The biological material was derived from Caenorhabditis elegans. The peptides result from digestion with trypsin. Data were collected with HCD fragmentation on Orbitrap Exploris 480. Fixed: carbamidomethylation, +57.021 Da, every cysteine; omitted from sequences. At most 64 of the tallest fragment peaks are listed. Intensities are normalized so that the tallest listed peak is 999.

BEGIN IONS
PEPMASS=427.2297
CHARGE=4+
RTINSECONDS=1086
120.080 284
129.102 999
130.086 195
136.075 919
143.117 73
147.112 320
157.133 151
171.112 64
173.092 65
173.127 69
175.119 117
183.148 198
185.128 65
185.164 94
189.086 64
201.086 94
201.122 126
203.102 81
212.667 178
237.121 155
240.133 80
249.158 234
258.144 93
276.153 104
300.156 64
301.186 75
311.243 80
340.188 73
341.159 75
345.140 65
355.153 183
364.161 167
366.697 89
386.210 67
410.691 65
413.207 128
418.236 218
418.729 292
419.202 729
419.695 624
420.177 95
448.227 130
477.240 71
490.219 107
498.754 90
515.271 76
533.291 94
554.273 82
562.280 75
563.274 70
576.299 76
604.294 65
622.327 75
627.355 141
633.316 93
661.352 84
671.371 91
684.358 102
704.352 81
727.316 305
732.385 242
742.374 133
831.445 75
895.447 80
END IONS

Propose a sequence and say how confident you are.
LKPIEETYAQKEEK
Assignment confidence: 99%

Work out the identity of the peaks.
y1 +K 147.112, y2 +E 276.153, y3^2 +E 203.102, y4 +K 533.291, y5 +Q 661.352, y6 +A 732.385, y6^2 366.697, y7 +Y 895.447, y7^2 448.227, y8^2 +T 498.754, y9^2 +E 563.274, y1-H2O 129.102, y1-NH3 130.086, y2-H2O 258.144, y9-H2O^2 554.273, a3 311.243, internal PIE 340.188, imm. Y 136.075

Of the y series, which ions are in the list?
y1, y2, y3, y4, y5, y6, y7, y8 and y9.